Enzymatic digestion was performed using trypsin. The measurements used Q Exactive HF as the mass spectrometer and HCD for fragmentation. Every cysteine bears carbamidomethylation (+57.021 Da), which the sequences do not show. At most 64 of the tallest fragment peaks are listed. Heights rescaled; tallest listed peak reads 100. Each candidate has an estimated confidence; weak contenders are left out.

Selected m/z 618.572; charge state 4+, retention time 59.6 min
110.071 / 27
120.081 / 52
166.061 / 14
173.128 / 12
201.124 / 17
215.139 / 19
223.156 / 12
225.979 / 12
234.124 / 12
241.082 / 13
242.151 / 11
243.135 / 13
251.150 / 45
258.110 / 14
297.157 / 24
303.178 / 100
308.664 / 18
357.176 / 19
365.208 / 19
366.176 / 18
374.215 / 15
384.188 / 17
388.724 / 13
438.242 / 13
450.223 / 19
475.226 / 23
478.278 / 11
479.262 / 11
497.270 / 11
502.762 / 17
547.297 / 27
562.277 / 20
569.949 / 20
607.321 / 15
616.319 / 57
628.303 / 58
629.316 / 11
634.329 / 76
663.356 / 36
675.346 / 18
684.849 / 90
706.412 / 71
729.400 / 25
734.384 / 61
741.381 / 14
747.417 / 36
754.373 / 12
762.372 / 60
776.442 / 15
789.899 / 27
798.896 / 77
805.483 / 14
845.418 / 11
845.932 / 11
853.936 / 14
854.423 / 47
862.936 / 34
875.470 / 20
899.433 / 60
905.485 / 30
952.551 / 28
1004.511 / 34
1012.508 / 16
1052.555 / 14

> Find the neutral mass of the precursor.
2470.259 Da, the result of (m/z minus 1.00728) times 4.

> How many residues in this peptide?
Residue count: 22.

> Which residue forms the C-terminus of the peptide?
Arginine (R).

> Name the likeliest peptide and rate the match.
IHPAQSLQEVLDQIHSTVGDQR
How sure: very strong

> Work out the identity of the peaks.
110.071 = immonium H; 173.128 = int SL-CO; 201.124 = int SL; 223.156 = a2+; 242.151 = int LQ; 251.150 = b2+; 258.110 = int QE; 297.157 = int PAQ; 303.178 = y2+; 308.664 = b6-H2O++; 357.176 = int QEV; 365.208 = b7-H2O++; 374.215 = b7++; 384.188 = int PAQS; 438.242 = b8++; 450.223 = y8++; 475.226 = y4+; 497.270 = int PAQSL; 502.762 = b9++; 547.297 = b5+; 562.277 = y10-NH3++; 616.319 = b6-H2O+; 628.303 = y11++; 634.329 = b6+; 675.346 = y6+; 684.849 = y12++; 729.400 = b7-H2O+; 734.384 = y13++; 747.417 = b7+; 762.372 = y7+; 789.899 = y14-H2O++; 798.896 = y14++; 853.936 = y15-H2O++; 854.423 = y15-NH3++; 862.936 = y15++; 875.470 = b8+; 899.433 = y8+; 1004.511 = b9+; 1012.508 = y9+